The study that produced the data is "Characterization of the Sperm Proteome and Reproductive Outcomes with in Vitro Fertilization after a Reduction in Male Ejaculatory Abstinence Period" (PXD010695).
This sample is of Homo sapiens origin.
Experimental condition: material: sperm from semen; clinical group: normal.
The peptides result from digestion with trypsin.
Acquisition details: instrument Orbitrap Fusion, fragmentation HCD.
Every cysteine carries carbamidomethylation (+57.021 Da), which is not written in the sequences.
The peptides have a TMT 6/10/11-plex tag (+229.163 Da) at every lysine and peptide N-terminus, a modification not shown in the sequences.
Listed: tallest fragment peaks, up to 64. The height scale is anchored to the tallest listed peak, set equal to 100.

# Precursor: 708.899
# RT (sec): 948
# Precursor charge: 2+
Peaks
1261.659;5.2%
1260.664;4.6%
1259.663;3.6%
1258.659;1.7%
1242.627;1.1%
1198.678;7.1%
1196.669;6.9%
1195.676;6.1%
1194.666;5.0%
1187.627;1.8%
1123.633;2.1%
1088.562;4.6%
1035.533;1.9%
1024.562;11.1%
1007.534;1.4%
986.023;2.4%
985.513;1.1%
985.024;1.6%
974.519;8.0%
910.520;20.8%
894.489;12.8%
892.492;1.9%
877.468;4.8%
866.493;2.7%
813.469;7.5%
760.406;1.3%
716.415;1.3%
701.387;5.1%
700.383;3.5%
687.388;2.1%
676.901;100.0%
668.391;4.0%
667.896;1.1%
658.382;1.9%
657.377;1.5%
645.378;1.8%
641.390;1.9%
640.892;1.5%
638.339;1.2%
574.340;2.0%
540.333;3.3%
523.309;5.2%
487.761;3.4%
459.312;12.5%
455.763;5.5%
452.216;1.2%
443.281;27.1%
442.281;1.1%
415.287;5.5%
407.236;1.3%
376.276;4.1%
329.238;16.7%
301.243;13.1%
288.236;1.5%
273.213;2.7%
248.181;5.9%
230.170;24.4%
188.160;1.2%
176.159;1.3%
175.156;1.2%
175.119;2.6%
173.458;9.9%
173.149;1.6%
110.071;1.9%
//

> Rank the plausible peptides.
{"VNPPAADM[Oxidation]K": "99%"}

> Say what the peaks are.
230.17 cleaved tag | 301.24 a1 | 329.24 b1 | 376.28 y1 | 415.29 a2 | 443.28 b2 | 452.22 internal PPAAD | 455.76 y7-CH4SO++ | 459.31 y2-CH4SO | 487.76 y7++ | 523.31 y2 | 540.33 b3 | 574.34 y3-CH4SO | 638.34 y3 | 645.38 y4-CH4SO | 676.90 parent-CH4SO++ | 700.38 parent-NH3++ | 716.42 y5-CH4SO | 813.47 y6-CH4SO | 866.49 a7 | 877.47 y6 | 894.49 b7 | 910.52 y7-CH4SO | 974.52 y7 | 1024.56 y8-CH4SO | 1088.56 y8

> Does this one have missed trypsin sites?
There are none.

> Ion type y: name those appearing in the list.
y1, y2, y3, y6, y7 and y8.